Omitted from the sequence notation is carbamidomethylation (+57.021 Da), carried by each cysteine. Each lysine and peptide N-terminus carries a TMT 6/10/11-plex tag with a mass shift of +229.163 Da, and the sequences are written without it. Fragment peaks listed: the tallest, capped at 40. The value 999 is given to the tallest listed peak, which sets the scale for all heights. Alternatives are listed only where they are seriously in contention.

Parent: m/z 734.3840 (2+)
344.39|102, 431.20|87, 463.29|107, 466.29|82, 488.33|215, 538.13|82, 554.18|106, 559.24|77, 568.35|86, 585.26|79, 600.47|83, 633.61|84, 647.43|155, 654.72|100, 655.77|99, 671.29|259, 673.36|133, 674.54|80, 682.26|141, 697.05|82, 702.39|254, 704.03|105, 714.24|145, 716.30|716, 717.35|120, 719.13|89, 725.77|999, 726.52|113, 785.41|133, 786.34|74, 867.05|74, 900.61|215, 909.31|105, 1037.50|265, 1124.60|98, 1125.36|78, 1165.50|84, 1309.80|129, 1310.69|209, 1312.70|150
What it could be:
- NSHNLNQQQR: secure, 99%
Modified residues: only the fixed ones | Chemical formula: C56[13C]4H99N22[15N]O20 | Mass error: -0.5 ppm | Bond coverage: 7 of 9 | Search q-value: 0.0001 | Protein match: Vacuolar protein sorting-associated protein 8 homolog (VPS8, Q8N3P4) | Protein positions: 1130-1139 | Species: Homo sapiens | Residues the ladder does not order: S2-H3
Fragment assignments: [(344.39, "b1"), (431.20, "y3 or b2"), (559.24, "y4"), (568.35, "b3"), (647.43, "b9^2"), (673.36, "y5"), (682.26, "b4"), (725.77, "prec-H2O^2"), (900.61, "y7"), (909.31, "b6"), (1037.50, "y8 or b7"), (1124.60, "y9"), (1165.50, "b8")]

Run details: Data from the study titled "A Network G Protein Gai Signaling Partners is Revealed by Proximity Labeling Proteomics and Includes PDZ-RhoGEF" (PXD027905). Origin (species): Homo sapiens. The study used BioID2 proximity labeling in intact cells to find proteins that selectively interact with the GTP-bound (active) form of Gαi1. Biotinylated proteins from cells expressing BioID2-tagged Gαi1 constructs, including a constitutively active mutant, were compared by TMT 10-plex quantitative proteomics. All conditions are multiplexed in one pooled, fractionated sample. Proteolysis was carried out with trypsin. The mass spectrometer used was Orbitrap Fusion, with CID as the fragmentation method. Low-resolution MS/MS; allow 0.5 m/z on fragment masses.